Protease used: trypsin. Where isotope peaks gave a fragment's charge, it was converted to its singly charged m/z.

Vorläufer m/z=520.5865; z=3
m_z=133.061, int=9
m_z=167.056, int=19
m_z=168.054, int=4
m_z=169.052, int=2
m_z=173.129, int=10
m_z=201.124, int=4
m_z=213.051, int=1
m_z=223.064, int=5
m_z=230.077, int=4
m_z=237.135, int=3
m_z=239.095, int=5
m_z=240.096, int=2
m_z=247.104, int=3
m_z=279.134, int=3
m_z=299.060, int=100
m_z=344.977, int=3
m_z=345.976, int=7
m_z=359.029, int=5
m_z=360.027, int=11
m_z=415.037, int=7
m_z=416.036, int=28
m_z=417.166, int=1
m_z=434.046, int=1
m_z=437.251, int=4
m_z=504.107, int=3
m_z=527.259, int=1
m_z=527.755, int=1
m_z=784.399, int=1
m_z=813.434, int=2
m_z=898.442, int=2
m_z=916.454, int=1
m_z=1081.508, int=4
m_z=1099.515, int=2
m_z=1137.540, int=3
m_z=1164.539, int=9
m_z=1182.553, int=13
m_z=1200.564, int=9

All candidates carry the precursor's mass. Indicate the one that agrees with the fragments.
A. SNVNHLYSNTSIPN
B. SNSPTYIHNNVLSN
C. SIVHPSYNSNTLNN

(C)

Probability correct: 0.99
Interpreted peaks: y1 = 133.06, y2 = 247.10, b2 = 201.12, b4 = 437.25, b7 = 784.40, b8 = 898.44, b10 = 1099.52, b11 = 1200.56, y2-17 = 230.08, b10-18 = 1081.51, b11-18 = 1182.55, a2 = 173.13